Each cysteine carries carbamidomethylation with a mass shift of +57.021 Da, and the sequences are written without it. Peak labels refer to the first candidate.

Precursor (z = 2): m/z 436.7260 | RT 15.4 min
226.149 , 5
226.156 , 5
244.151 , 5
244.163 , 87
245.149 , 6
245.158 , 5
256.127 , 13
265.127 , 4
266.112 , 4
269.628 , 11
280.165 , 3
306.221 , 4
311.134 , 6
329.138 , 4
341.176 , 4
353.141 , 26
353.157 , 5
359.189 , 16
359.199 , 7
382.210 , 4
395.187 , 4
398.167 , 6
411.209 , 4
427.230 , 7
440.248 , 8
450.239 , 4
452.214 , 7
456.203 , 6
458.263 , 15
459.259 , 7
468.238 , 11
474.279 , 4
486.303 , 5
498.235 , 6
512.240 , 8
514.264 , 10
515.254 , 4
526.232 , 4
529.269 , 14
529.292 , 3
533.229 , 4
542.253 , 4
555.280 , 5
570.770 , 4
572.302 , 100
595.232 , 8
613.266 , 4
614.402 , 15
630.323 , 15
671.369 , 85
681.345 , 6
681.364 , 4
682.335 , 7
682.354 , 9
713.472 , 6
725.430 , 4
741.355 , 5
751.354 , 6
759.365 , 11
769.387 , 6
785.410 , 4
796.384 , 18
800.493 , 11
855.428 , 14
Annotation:
226.156	y2-H2O
244.163	y2
341.176	y3-H2O
359.189	y3
398.167	b4-NH3
427.230	internal-NVNV
440.248	y4-H2O
458.263	y4
514.264	b5
555.280	y5-NH3
572.302	y5
671.369	y6
785.410	y7
Best match: SNVNVDPK (99%)
Molecular formula: C36H61N11O14 | Theoretical neutral mass: 871.4399 Da | Backbone bonds with an ion: 6 of 7 | Protein match: ATP synthase subunit beta (atpD, Q9A2V9) | Protein positions: 259-266 | Observed mass: 871.437 Da | Specificity: one end was not made by the enzyme

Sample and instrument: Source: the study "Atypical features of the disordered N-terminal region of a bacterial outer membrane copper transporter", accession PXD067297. The sample under study is from Caulobacter vibrioides NA1000. Experimental condition: strain: NA1000; medium: PYE. The sample was digested using trypsin. Acquisition was done on timsTOF Pro.